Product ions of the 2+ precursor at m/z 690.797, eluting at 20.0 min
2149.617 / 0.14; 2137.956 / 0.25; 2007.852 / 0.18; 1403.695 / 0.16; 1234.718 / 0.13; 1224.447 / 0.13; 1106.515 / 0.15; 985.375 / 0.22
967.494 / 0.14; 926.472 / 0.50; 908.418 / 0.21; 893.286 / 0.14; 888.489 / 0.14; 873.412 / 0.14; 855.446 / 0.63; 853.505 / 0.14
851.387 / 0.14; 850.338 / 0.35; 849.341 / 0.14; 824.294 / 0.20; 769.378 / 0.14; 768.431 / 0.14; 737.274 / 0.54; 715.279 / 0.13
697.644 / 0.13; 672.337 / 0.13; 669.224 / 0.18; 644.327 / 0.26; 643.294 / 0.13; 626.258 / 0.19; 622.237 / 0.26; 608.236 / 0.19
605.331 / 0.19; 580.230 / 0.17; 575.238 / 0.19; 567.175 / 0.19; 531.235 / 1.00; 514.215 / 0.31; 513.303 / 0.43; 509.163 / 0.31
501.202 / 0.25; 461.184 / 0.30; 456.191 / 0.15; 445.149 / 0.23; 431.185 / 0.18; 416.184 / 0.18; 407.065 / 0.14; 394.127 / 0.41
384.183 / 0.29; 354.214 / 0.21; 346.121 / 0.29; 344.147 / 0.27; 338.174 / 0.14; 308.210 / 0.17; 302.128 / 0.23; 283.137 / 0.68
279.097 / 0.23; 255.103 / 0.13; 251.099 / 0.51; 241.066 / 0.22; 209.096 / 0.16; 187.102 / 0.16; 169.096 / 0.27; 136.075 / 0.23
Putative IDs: {"DYDDVEIPANTE": "near certain, 99%"}
Mods: none; Formula: C58H85N13O26; Matched intensity: 40%; Cleavages seen: 6 of 11; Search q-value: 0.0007
Fragment assignments:
mz,ion
136.075,Y immonium
251.099,a2
279.097,b2
283.137,int(PAN)
344.147,int(DVE)
346.121,y3-NH3
384.183,int(PANT)
394.127,b3
416.184,y4-H2O
509.163,b4
514.215,y5-NH3
531.235,y5
580.230,a5
608.236,b5
644.327,y6
737.274,b6
850.338,b7

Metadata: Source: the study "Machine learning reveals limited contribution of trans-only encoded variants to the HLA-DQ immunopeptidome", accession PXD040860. Sample origin: Homo sapiens. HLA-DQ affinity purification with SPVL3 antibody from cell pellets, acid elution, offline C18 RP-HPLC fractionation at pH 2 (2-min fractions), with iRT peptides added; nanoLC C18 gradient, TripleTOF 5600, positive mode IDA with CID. Conditions of this sample: run type: fraction series; strain: IHW09031; material: HLA-homozygous B lymphoblastoid cells; medium: RPMI with 15% fetal bovine serum and sodium pyruvate; extract: HLA-DQ-bound peptides (SPVL3 antibody affinity eluate); fraction: RP-HPLC fraction 19. The peptides were analyzed without enzymatic digestion. Note that the instrument was TripleTOF 5600.